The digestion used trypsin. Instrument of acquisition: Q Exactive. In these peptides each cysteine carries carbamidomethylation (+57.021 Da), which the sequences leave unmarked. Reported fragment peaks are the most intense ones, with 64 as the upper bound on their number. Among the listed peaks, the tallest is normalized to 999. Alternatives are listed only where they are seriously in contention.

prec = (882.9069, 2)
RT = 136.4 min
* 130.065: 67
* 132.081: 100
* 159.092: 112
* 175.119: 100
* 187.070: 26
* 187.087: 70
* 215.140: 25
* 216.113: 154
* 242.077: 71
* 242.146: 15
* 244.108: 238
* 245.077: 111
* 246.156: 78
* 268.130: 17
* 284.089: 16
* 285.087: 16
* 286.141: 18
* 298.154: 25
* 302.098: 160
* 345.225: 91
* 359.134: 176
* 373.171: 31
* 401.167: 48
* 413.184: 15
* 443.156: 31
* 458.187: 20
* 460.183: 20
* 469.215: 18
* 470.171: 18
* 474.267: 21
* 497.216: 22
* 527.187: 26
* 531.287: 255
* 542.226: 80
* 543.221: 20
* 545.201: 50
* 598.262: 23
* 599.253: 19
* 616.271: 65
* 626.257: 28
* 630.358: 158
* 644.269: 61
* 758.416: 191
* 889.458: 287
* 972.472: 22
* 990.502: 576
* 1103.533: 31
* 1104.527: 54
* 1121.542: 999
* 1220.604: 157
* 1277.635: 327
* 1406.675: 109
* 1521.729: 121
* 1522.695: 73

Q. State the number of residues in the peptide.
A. Its length is 16 residues.

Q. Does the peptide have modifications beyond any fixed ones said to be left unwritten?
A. No, none to report.

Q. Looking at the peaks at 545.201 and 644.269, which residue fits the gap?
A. They sit 99.068 apart, and that matches valine (V) (residue mass 99.068).

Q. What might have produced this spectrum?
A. GWDEGVMTMQVGEVAR
Confidence: 99%
Other possibilities: none found

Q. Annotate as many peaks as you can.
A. [(159.092, "imm W"), (175.119, "y1"), (187.070, "internal-EG"), (216.113, "a2"), (244.108, "b2"), (245.077, "internal-DE"), (246.156, "y2"), (268.130, "internal-EGV-H2O"), (284.089, "internal-DEG-H2O"), (286.141, "internal-EGV"), (302.098, "internal-DEG"), (345.225, "y3"), (359.134, "b3"), (401.167, "internal-DEGV"), (470.171, "b4-H2O"), (474.267, "y4"), (527.187, "b5-H2O"), (531.287, "y5"), (545.201, "b5"), (616.271, "a6"), (626.257, "b6-H2O"), (630.358, "y6"), (644.269, "b6"), (758.416, "y7"), (889.458, "y8"), (990.502, "y9"), (1103.533, "y10-H2O"), (1104.527, "y10-NH3"), (1121.542, "y10"), (1220.604, "y11"), (1277.635, "y12"), (1406.675, "y13")]

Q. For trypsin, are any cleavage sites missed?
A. There are none.

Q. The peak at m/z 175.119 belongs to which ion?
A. m/z: 175.119 | Ion: y1 | Description: the last residue (R), charge 1+